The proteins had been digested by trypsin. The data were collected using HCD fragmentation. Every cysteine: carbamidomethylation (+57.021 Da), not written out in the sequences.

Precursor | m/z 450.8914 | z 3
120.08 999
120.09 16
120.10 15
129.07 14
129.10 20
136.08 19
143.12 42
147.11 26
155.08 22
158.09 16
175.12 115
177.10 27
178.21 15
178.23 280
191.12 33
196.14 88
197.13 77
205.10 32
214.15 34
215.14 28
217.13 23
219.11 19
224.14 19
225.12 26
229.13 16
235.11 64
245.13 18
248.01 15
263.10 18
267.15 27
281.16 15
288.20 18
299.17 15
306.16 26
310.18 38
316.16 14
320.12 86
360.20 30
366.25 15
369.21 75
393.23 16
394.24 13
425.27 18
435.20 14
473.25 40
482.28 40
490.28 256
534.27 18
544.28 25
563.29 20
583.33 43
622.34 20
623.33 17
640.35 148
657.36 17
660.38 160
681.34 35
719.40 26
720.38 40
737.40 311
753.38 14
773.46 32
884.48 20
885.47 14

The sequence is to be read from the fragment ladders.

Charge 3+ and m/z 450.8914 put the neutral mass of the precursor at 1349.652 Da.

Series: y; read from: C-terminus; start: water plus a proton (19.018):
y1 175.12: +156.10 = R
y2 288.20: +113.08 = L/I
y3 425.27: +137.07 = H
y4 482.28: +57.01 = G
y5 583.33: +101.05 = T
y6 640.35: +57.02 = G
y7 737.40: +97.05 = P
Last y -> MH+ (whole peptide): 613.26 = a gap, left open

For the b series, read from the N-terminus and start from a proton (1.007):
b2 205.10: +204.09 = a gap consistent with F + G
b3 320.12: +115.02 = D

b 320.12 plus y 737.40 differs from the neutral mass plus two protons by 294.15 = maybe F + F

Result: <gap 204.09>D<gap 294.15>PGTGHLR, incomplete where a mass is shown. Mass does not tell L from I, so L stands for either.

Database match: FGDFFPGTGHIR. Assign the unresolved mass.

The gap of 204.09 is FG, calculated 204.090.
The gap of 294.15 is FF, calculated 294.137.
Total: 1349.652 Da calculated, 1349.652 Da from the precursor.

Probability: 99%
Ions assigned: y1 at 175.12 | y2 at 288.20 | y3 at 425.27 | y4 at 482.28 | y5 at 583.33 | y6 at 640.35 | y7 at 737.40 | y7^2+ at 369.21 | b2 at 205.10 | b3 at 320.12 | y1-NH3 at 158.09 | y6-H2O at 622.34 | y6-NH3 at 623.33 | y7-H2O at 719.40 | y7-NH3 at 720.38 | y7-H2O^2+ at 360.20 | a2 at 177.10 | PG internal at 155.08 | FP-CO internal at 217.13 | DF-CO internal at 235.11 | FP internal at 245.13 | DF internal at 263.10 | PGTGHI internal at 563.29 | immonium F at 120.08